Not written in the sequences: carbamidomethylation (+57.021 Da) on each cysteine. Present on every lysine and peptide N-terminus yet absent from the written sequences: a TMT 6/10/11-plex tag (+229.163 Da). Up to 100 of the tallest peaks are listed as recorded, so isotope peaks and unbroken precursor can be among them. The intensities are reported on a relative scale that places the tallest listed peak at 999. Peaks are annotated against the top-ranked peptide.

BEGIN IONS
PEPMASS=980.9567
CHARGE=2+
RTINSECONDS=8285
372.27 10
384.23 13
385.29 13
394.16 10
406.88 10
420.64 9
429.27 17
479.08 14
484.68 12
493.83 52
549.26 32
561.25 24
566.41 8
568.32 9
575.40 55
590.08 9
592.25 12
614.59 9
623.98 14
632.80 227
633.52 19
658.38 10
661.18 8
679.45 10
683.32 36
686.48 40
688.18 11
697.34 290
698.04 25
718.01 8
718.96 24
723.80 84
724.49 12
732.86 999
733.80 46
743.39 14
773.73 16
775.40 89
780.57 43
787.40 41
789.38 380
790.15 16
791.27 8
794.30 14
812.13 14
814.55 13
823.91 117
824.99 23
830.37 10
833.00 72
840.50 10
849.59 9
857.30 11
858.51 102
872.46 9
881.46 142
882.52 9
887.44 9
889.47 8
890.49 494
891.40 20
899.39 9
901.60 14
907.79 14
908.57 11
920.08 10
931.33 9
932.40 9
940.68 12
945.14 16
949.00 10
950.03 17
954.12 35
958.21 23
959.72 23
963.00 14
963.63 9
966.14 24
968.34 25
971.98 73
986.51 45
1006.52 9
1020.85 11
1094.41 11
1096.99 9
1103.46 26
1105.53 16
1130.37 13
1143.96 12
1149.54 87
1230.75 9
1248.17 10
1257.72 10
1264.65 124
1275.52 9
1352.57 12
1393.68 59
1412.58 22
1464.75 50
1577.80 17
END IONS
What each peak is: 697.34 [y6]; 1103.46 [y9 +QYD]; 1412.58 [y12 +HTA]; 549.26 [b3 +AFT]; 686.48 [b4 +H]; 787.40 [b5 +T]; 858.51 [b6 +A]; 986.51 [b7 +Q]; 493.83 [b7++]; 1149.54 [b8 +Y]; 575.40 [b8++]; 1264.65 [b9 +D]; 632.80 [b9++]; 1393.68 [b10 +E]; 1464.75 [b11 +A]; 732.86 [b11++]; 789.38 [b12++ +I]; 833.00 [b13++ +S]; 890.49 [b14++ +D]; 723.80 [b11-H2O++]; 823.91 [b13-H2O++]; 881.46 [b14-H2O++]; 971.98 [p-H2O++]
Sequence: AFTHTAQYDEAISDY
Match confidence: 0.99
PTMs: only the fixed ones
Calculated monoisotopic mass: 1959.9053 Da
Share of listed intensity explained: 75%
Bond coverage: 12 of 14
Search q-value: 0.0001
Measured neutral mass: 1959.899 Da
Stretches of unproven order: A1-T3

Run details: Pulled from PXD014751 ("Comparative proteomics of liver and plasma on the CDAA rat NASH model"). Sample species: Rattus norvegicus. Conditions of this sample: strain: Han Wistar (RjHan:WI); time: 12 weeks on diet; diet: CDAA and CSAA animals mixed in one TMT plex. Enzymatic digestion was performed using trypsin. Precursors were fragmented using CID; instrument: Orbitrap Fusion Lumos. Fragment m/z values are accurate only to about 0.5.